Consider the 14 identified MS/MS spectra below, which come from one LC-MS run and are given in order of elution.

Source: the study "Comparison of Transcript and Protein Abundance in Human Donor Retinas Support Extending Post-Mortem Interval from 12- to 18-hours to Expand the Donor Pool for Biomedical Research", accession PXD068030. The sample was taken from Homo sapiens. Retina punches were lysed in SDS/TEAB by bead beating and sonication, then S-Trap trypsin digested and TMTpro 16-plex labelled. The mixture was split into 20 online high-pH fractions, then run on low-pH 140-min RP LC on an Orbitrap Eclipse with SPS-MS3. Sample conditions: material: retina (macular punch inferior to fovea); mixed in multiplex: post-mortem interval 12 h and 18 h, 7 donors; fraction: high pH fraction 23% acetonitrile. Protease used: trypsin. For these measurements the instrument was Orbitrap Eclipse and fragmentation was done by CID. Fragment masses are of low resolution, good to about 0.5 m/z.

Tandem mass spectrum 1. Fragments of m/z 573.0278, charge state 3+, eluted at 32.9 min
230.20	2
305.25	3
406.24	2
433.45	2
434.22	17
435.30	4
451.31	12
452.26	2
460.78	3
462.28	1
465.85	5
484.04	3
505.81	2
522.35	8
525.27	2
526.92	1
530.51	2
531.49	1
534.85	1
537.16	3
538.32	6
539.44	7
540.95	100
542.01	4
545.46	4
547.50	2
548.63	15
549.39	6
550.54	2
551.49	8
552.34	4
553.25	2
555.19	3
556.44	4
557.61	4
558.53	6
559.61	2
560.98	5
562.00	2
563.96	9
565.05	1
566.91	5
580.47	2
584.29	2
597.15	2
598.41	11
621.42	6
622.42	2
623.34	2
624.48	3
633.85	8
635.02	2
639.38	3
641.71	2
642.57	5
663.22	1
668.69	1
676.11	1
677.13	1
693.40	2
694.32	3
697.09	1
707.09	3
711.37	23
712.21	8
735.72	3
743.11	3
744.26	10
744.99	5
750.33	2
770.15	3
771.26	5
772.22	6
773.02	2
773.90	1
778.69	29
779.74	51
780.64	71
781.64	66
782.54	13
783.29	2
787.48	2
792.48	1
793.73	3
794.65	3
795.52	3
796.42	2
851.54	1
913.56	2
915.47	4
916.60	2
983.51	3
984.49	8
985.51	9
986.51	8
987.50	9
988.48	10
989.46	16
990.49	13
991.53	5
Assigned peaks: 451.31 = y1, 522.35 = y2, 621.42 = y3, 750.33 = y4, 642.57 = y6++, 434.22 = b1, 548.63 = b4++, 598.41 = b5++, 435.30 = b1 isotope, 452.26 = y1 isotope, 622.42 = y3 isotope
Sequences that fit:
  (+304.21)-EK(+304.21)TEVAK(+304.21) | 0.90

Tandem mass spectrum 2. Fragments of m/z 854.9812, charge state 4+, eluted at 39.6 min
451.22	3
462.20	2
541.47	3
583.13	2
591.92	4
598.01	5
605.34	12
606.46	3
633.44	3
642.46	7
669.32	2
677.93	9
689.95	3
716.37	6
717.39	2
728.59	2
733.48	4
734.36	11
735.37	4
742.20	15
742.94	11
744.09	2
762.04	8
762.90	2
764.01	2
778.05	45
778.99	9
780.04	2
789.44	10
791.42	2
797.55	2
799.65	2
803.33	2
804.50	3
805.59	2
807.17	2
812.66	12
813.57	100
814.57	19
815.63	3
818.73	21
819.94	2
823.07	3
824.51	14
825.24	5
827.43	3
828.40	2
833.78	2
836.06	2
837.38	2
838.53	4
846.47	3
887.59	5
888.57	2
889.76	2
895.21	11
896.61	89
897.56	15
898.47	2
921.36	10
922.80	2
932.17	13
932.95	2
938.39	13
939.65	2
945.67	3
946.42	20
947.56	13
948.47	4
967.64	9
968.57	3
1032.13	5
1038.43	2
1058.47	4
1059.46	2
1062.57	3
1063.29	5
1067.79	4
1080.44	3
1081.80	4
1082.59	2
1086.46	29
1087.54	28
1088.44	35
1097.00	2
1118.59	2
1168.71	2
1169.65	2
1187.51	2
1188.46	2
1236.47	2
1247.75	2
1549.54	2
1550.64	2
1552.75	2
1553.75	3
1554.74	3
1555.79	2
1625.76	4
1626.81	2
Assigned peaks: 451.22 = y1, 605.34 = y3, 734.36 = y4, 946.42 = y6, 689.95 = y7++, 762.04 = y9++, 812.66 = y10++, 896.61 = y12++, 932.17 = y13++, 1032.13 = y15++, 1067.79 = y16++, 1247.75 = y20++, 541.47 = b5++, 642.46 = b7++, 677.93 = b8++, 742.20 = b9++, 778.05 = b10++, 1625.76 = b11, 813.57 = b11++, 824.51 = b17+++, 895.21 = b19+++, 938.39 = b20+++, 716.37 = y4-H2O, 967.64 = y14++ or b15-H2O++, 606.46 = y3 isotope, 735.37 = y4 isotope, 947.56 = y6 isotope, 1626.81 = b11 isotope
Sequences that fit:
  (+304.21)-K(+304.21)GEGTTTAEAAPATGSK(+304.21)PDEPGK(+304.21) | 0.99

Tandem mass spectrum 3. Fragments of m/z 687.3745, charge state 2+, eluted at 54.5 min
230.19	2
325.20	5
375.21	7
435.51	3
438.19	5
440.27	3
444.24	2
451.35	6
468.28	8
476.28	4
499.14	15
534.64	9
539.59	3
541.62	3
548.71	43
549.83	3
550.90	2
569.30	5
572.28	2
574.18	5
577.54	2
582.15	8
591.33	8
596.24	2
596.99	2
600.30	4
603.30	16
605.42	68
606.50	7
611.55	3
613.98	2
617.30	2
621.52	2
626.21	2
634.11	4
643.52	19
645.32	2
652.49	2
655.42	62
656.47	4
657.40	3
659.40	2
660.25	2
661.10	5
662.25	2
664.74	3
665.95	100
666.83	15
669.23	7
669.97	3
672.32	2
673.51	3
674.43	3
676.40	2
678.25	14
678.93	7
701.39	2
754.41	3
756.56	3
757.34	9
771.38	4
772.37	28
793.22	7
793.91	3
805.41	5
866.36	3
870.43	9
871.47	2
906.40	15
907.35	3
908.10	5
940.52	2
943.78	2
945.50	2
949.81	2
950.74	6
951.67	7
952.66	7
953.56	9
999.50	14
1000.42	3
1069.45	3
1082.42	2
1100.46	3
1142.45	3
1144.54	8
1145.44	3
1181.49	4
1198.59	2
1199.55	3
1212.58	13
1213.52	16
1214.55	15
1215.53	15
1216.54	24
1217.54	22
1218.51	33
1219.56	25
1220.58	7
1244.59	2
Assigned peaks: 375.21 = y3, 617.30 = y5, 805.41 = y7, 906.40 = y8, 468.28 = b1, 569.30 = b2, 626.21 = b3, 757.34 = b4, 870.43 = b5, 999.50 = b6, 1100.46 = b7, 1199.55 = b8, 600.30 = y5-NH3, 1082.42 = b7-H2O, 1181.49 = b8-H2O, 440.27 = a1, 678.25 = precursor-H2O++, 871.47 = b5 isotope, 907.35 = y8 isotope, 1000.42 = b6 isotope
Sequences that fit:
  (+304.21)-YTGMLETVR | 0.90

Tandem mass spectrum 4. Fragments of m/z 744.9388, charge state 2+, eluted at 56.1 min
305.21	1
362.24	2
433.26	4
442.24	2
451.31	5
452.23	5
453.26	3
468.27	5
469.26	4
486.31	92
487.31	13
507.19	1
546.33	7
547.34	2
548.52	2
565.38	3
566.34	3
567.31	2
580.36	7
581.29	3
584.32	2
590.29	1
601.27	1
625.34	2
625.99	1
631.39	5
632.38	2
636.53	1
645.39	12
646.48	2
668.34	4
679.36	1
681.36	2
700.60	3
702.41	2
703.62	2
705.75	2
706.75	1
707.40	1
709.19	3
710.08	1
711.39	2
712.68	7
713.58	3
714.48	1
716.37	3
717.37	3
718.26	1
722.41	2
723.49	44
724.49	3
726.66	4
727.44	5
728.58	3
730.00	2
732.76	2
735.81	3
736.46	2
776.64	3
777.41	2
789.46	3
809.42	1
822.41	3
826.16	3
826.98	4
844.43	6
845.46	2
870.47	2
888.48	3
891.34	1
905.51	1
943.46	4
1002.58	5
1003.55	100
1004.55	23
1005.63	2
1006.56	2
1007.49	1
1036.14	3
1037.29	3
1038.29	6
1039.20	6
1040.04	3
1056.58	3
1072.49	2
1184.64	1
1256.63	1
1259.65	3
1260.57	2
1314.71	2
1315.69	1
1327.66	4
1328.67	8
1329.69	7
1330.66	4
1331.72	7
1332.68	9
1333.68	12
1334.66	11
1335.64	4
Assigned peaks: 486.31 = y4, 601.27 = y5, 844.43 = y8, 943.46 = y9, 1056.58 = y10, 362.24 = b1, 433.26 = b2, 546.33 = b3, 645.39 = b4, 702.41 = b5, 789.46 = b6, 888.48 = b7, 1003.55 = b8, 1314.71 = b11, 468.27 = y4-H2O, 487.31 = y4 isotope, 547.34 = b3 isotope, 646.48 = b4 isotope, 845.46 = y8 isotope, 1004.55 = b8 isotope, 1315.69 = b11 isotope
Sequences that fit:
  (+304.21)-GALVGSVDPTLR | 0.99

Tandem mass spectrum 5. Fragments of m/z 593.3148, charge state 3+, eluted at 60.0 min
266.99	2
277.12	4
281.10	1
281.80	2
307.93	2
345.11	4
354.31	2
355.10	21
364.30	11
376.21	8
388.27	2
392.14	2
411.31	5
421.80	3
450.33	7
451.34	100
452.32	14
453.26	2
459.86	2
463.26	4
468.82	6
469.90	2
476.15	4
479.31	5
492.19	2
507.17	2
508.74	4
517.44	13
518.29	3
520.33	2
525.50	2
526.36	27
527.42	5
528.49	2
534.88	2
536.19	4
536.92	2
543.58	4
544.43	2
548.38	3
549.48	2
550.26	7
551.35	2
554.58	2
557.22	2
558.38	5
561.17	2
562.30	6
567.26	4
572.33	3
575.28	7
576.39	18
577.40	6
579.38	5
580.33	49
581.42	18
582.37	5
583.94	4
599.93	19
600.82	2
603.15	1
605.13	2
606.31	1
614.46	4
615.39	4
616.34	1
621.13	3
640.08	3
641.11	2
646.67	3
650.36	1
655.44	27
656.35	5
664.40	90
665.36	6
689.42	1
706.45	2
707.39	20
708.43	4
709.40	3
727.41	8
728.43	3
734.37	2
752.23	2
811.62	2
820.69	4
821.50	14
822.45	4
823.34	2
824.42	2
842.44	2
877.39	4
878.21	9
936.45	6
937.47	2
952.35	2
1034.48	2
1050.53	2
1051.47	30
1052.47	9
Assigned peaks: 451.34 = y1, 580.33 = y2, 727.41 = y3, 364.30 = y3++, 479.31 = y5++, 376.21 = b1, 463.26 = b2, 576.39 = b3, 707.39 = b4, 821.50 = b5, 936.45 = b6, 1051.47 = b7, 526.36 = b7++, 599.93 = b8++, 664.40 = b9++, 562.30 = y2-H2O, 558.38 = b3-H2O, 517.44 = b7-H2O++, 655.44 = b9-H2O++, 548.38 = a3, 452.32 = y1 isotope, 577.40 = b3 isotope, 581.42 = y2 isotope, 708.43 = b4 isotope, 728.43 = y3 isotope, 822.45 = b5 isotope, 937.47 = b6 isotope, 1052.47 = b7 isotope
Sequences that fit:
  (+304.21)-ASLMNDDFEK(+304.21) | 0.99

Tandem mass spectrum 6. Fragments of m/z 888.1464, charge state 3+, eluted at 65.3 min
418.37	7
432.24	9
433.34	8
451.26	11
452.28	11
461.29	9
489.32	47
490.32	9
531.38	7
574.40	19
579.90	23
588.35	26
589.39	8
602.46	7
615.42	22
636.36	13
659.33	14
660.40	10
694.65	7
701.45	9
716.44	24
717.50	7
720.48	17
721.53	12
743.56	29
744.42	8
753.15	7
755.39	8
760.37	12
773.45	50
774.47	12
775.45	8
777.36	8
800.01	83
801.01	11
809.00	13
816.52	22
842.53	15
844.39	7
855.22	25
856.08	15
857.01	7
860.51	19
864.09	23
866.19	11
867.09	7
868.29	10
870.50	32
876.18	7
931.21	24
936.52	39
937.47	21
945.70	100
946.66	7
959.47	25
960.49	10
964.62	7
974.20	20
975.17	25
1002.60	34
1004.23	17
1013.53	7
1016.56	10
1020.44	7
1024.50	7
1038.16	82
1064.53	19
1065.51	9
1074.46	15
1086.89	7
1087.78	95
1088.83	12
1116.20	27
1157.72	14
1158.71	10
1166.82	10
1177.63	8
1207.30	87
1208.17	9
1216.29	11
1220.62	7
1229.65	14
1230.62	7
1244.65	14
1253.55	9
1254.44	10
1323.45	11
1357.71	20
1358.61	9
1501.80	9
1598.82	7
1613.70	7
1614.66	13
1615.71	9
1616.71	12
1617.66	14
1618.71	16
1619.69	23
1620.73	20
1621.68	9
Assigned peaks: 432.24 = y4, 489.32 = y5, 588.35 = y6, 659.33 = y7, 716.44 = y8, 773.45 = y9, 936.52 = y10, 1064.53 = y11, 1177.63 = y12, 753.15 = y15++, 433.34 = b1, 1229.65 = b9, 1357.71 = b10, 743.56 = b11++, 1598.82 = b12, 800.01 = b12++, 864.09 = b13++, 974.20 = b15++, 1038.16 = b17++, 1087.78 = b18++, 1166.82 = b20++, 1216.29 = b21++, 1244.65 = b22++, 870.50 = b5-H2O, 855.22 = b13-H2O++, 1157.72 = b20-H2O++, 1207.30 = b21-H2O++, 860.51 = a5, 945.70 = y19++ or b14++, 490.32 = y5 isotope, 774.47 = y9 isotope, 937.47 = y10 isotope, 1065.51 = y11 isotope, 1230.62 = b9 isotope, 1358.61 = b10 isotope
Sequences that fit:
  (+304.21)-QVQLDAQAAQQLQYGGAVGTVGR | 0.99

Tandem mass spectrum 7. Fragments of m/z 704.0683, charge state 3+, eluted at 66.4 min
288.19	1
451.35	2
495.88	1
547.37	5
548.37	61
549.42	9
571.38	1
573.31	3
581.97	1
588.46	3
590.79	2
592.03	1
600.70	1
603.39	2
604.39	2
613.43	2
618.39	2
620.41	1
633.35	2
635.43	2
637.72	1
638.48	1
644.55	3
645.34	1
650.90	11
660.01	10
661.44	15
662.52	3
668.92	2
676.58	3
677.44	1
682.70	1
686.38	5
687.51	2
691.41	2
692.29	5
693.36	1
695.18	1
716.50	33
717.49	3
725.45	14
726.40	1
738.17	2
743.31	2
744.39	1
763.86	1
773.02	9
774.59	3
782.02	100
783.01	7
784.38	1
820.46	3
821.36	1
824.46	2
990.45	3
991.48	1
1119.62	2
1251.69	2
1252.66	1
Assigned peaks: 451.35 = y1, 548.37 = y2, 661.44 = y3, 774.59 = y4, 820.46 = b5, 990.45 = b7, 668.92 = b11++, 725.45 = b12++, 782.02 = b13++, 660.01 = b11-H2O++, 716.50 = b12-H2O++, 773.02 = b13-H2O++, 549.42 = y2 isotope, 662.52 = y3 isotope, 821.36 = b5 isotope, 991.48 = b7 isotope
Sequences that fit:
  (+304.21)-DAEAEGLSGTTLLPK(+304.21) | 0.99

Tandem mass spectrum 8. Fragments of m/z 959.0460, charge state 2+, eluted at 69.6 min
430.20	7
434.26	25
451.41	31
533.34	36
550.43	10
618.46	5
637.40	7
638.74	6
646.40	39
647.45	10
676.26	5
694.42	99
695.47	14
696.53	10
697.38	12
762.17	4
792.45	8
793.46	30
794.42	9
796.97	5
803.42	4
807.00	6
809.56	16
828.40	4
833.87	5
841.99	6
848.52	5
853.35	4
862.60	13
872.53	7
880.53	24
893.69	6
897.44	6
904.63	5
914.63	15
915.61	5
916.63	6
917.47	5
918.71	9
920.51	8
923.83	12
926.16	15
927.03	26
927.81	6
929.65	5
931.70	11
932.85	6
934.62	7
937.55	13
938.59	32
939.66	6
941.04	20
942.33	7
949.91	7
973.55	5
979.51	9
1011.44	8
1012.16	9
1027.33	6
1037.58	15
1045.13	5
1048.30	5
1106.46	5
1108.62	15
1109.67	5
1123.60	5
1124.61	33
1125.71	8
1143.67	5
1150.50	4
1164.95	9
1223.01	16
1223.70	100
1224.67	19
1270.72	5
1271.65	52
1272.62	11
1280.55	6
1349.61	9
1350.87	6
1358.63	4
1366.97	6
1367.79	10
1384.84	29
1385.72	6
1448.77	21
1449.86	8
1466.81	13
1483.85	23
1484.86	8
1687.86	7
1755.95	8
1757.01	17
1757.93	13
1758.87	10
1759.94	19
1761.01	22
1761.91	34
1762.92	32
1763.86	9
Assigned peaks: 451.41 = y1, 550.43 = y2, 637.40 = y3, 694.42 = y4, 809.56 = y5, 938.59 = y6, 1037.58 = y7, 1124.61 = y8, 1271.65 = y9, 1384.84 = y10, 1483.85 = y11, 434.26 = b1, 533.34 = b2, 646.40 = b3, 793.46 = b4, 880.53 = b5, 979.51 = b6, 1108.62 = b7, 1223.70 = b8, 1280.55 = b9, 1466.81 = b11, 792.45 = y5-NH3, 920.51 = y6-H2O, 862.60 = b5-H2O, 1349.61 = b10-H2O, 1448.77 = b11-H2O, 618.46 = a3, 1367.79 = b10 or y10-NH3, 647.45 = b3 isotope, 695.47 = y4 isotope, 794.42 = b4 isotope, 939.66 = y6 isotope, 1109.67 = b7 isotope, 1125.71 = y8 isotope, 1224.67 = b8 isotope, 1272.62 = y9 isotope, 1385.72 = y10 isotope, 1449.86 = b11-H2O isotope, 1484.86 = y11 isotope
Sequences that fit:
  (+304.21)-EVIFSVEDGSVK(+304.21) | 0.99

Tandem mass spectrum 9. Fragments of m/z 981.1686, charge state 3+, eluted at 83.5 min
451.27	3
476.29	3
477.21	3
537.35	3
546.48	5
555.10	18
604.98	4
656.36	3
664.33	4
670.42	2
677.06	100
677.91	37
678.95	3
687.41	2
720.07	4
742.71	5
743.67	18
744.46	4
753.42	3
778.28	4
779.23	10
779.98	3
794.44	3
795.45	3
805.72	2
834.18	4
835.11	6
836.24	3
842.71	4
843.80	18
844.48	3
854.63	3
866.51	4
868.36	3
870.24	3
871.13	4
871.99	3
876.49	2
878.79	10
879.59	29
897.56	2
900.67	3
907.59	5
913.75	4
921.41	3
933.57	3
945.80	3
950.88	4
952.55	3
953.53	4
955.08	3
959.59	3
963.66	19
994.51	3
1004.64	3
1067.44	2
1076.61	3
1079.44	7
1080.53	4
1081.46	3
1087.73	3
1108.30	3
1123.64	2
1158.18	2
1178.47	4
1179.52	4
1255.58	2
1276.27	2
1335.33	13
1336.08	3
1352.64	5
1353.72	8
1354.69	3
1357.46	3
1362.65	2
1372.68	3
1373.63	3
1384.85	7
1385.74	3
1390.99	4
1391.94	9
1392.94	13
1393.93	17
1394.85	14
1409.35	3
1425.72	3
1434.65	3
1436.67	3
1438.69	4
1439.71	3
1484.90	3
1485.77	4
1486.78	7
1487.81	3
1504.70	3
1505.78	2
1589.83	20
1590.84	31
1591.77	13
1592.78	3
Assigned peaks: 656.36 = y5, 555.10 = y9++, 1255.58 = y10, 1352.64 = y11, 677.06 = y11++, 794.44 = b5, 907.59 = b6, 1589.83 = b12, 843.80 = b13++, 1123.64 = b8-H2O, 879.59 = a6
Sequences that fit:
  (+304.21)-STEATLSFGYLDPFPPEERPEVR | 0.90

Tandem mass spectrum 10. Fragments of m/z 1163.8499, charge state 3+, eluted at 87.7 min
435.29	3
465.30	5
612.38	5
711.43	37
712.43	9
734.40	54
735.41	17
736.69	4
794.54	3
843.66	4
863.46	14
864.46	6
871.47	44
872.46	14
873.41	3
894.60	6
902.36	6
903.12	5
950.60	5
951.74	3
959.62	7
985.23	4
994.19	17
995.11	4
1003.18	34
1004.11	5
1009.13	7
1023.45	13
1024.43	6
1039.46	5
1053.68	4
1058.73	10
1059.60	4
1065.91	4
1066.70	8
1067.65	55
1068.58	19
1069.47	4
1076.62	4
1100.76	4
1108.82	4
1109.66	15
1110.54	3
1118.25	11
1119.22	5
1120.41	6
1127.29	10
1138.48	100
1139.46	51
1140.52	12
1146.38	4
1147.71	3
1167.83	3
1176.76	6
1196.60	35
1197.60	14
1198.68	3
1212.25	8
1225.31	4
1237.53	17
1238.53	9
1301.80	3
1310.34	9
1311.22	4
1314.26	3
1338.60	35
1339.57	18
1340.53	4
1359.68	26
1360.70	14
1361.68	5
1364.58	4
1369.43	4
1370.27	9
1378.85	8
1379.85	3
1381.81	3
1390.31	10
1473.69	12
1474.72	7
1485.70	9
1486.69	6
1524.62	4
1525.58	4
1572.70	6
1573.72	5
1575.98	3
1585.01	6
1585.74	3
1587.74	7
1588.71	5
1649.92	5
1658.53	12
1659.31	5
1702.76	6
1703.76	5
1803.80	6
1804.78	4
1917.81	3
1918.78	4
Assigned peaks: 435.29 = y3, 734.40 = y6, 863.46 = y7, 1023.45 = y8, 1138.48 = y9, 1237.53 = y10, 1338.60 = y11, 1485.70 = y12, 1572.70 = y13, 894.60 = y15++, 1009.13 = y17++, 1065.91 = y18++, 1147.71 = y19++, 1212.25 = y20++, 1310.34 = y22++, 1390.31 = y23++, 465.30 = b1, 612.38 = b2, 711.43 = b3, 871.47 = b4, 1196.60 = b7, 1359.68 = b8, 1473.69 = b9, 1587.74 = b10, 1702.76 = b11, 1803.80 = b12, 1917.81 = b13, 959.62 = b13++, 1003.18 = b14++, 1076.62 = b15++, 1127.29 = b16++, 1314.26 = b19++, 1378.85 = b20++, 1658.53 = b25++, 994.19 = b14-H2O++, 1118.25 = b16-H2O++, 1067.65 = b15-H2O++ or b6, 712.43 = b3 isotope, 735.41 = y6 isotope, 864.46 = y7 isotope, 872.46 = b4 isotope, 1024.43 = y8 isotope, 1139.46 = y9 isotope, 1197.60 = b7 isotope, 1238.53 = y10 isotope, 1339.57 = y11 isotope, 1360.70 = b8 isotope, 1474.72 = b9 isotope, 1486.69 = y12 isotope, 1573.72 = y13 isotope, 1588.71 = b10 isotope, 1703.76 = b11 isotope, 1804.78 = b12 isotope, 1918.78 = b13 isotope
Sequences that fit:
  (+304.21)-C(+57.02)FVC(+57.02)PVEYNNDTNSFTVDC(+57.02)EPSDLFR | 0.99

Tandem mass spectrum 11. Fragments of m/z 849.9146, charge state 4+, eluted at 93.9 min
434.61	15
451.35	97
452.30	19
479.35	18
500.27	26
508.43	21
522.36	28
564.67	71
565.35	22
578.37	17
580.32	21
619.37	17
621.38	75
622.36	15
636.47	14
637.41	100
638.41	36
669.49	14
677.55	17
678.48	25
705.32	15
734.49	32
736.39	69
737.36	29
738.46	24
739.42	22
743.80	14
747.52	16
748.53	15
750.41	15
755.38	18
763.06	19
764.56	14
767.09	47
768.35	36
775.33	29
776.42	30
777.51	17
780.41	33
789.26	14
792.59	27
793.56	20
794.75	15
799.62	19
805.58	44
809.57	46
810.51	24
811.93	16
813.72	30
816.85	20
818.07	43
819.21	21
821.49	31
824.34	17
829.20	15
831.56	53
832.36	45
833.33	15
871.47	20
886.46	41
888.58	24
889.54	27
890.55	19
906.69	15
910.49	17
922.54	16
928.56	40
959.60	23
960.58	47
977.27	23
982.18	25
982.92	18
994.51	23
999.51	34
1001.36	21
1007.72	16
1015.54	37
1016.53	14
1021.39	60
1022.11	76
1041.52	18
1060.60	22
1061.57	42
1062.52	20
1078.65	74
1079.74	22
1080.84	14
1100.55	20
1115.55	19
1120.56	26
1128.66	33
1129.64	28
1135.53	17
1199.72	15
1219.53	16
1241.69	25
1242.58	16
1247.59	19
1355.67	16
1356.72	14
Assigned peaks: 451.35 = y1, 522.36 = y2, 637.41 = y3, 768.35 = y4, 928.56 = y5, 1041.52 = y6, 1021.39 = y16++, 1078.65 = y17++, 1135.53 = y18++, 1199.72 = y19++, 755.38 = b4, 886.46 = b5, 999.51 = b6, 1128.66 = b7, 1241.69 = b8, 1355.67 = b9, 906.69 = b13++, 1007.72 = b15++, 619.37 = y3-H2O, 750.41 = y4-H2O, 910.49 = y5-H2O, 565.35 = b2-H2O, 1100.55 = a7, 452.30 = y1 isotope, 638.41 = y3 isotope, 1129.64 = b7 isotope, 1242.58 = b8 isotope, 1356.72 = b9 isotope
Sequences that fit:
  (+304.21)-YDATMIEINPMVEDSDGAVLC(+57.02)MDAK(+304.21) | 0.99

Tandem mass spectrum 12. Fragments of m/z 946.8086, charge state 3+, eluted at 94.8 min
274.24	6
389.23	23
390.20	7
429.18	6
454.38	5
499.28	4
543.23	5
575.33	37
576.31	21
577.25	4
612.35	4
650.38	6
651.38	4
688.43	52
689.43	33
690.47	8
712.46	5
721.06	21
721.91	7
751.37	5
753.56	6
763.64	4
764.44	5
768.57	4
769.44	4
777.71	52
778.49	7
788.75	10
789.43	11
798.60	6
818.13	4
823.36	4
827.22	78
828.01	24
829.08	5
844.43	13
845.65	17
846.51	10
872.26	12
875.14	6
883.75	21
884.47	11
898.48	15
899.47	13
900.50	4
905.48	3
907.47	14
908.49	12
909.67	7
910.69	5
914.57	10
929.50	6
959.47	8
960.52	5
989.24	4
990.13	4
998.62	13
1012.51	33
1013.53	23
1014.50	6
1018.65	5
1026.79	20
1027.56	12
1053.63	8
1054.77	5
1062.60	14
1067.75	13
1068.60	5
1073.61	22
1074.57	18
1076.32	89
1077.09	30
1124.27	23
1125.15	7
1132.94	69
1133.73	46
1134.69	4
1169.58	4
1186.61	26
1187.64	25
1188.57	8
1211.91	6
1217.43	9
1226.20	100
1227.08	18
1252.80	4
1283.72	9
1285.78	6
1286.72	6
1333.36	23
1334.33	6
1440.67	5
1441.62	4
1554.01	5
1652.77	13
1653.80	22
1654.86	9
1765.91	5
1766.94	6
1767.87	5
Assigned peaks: 274.24 = y2, 389.23 = y3, 575.33 = y4, 688.43 = y5, 844.43 = y7, 959.47 = y8, 1073.61 = y9, 1186.61 = y10, 1285.78 = y11, 650.38 = b3, 751.37 = b4, 898.48 = b5, 1012.51 = b6, 1440.67 = b10, 721.06 = b10++, 777.71 = b11++, 1652.77 = b12, 827.22 = b12++, 1765.91 = b13, 883.75 = b13++, 1026.79 = b16++, 1076.32 = b17++, 1132.94 = b18++, 769.44 = y6-H2O, 1169.58 = y10-NH3, 768.57 = b11-H2O++, 390.20 = y3 isotope, 960.52 = y8 isotope, 1013.53 = b6 isotope, 1074.57 = y9 isotope, 1286.72 = y11 isotope, 1441.62 = b10 isotope, 1766.94 = b13 isotope
Sequences that fit:
  (+304.21)-NC(+57.02)ATFNPTDDLVLNDGVLWDVR | 0.99

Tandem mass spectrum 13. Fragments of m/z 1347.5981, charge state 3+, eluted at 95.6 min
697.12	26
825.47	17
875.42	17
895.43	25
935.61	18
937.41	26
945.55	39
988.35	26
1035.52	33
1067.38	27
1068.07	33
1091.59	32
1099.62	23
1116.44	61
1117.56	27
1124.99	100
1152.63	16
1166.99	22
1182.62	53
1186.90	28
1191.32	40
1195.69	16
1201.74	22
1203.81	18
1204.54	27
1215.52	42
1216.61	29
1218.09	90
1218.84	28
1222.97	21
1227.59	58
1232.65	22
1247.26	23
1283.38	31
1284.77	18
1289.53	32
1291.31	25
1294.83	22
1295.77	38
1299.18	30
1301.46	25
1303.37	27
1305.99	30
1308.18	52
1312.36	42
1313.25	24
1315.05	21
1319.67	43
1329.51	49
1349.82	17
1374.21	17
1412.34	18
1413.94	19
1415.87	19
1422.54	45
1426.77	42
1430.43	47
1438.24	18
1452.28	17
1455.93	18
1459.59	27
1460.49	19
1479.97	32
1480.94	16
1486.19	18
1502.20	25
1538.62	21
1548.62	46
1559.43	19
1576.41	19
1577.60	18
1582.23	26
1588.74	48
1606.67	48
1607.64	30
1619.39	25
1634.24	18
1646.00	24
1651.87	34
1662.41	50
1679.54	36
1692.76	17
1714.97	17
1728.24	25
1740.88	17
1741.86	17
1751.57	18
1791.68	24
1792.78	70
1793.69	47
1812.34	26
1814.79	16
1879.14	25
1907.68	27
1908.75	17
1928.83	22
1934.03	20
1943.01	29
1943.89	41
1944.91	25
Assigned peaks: 825.47 = y6, 988.35 = y7, 1116.44 = y8, 1215.52 = y9, 1459.59 = y11, 1606.67 = y12, 1792.78 = y14, 1907.68 = y15, 1195.69 = y19++, 1308.18 = y21++, 1430.43 = y23++, 1812.34 = y29++, 875.42 = b5, 1035.52 = b6, 1182.62 = b7, 1426.77 = b9, 1651.87 = b11, 1124.99 = b16++, 1218.09 = b18++, 1413.94 = b21++, 1934.03 = b29++, 945.55 = b13++ or y15-H2O++, 1067.38 = b15++ or y17-H2O++, 1117.56 = y8 isotope, 1216.61 = y9 isotope, 1460.49 = y11 isotope, 1607.64 = y12 isotope, 1793.69 = y14 isotope, 1908.75 = y15 isotope
Sequences that fit:
  (+304.21)-LEITNC(+57.02)FPFPQHTEDDADFDEVQYQMEMMR | 0.99

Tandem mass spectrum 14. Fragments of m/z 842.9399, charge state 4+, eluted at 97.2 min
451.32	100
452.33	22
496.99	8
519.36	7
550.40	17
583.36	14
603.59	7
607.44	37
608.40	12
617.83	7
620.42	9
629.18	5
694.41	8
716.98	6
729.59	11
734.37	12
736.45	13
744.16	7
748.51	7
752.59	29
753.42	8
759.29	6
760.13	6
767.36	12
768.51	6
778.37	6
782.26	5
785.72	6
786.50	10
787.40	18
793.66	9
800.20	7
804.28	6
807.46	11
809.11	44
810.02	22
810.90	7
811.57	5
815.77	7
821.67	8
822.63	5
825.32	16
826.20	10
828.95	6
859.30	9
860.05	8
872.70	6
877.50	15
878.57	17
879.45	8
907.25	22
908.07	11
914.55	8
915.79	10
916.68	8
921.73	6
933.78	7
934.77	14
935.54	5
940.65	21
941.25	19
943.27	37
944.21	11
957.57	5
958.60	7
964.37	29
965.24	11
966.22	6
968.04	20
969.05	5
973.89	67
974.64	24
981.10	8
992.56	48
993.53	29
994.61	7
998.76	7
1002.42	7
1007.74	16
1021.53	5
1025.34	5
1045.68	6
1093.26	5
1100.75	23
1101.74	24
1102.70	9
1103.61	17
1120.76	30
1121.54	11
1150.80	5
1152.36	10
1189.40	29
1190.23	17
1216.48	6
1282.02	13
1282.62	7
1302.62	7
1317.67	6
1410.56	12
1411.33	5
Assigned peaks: 451.32 = y1, 550.40 = y2, 607.44 = y3, 736.45 = y4, 807.46 = y5, 933.78 = y14++, 1189.40 = y19++, 519.36 = b2, 620.42 = b3, 748.51 = b4, 877.50 = b5, 992.56 = b6, 809.11 = b12++, 1101.74 = b17++, 1152.36 = b18++, 1282.02 = b20++, 1410.56 = b23++, 859.30 = b13++ or b5-H2O, 452.33 = y1 isotope, 608.40 = y3 isotope, 993.53 = b6 isotope
Sequences that fit:
  (+304.21)-TLTQEDPGDNQITLEEITQMAEGVK(+304.21) | 0.99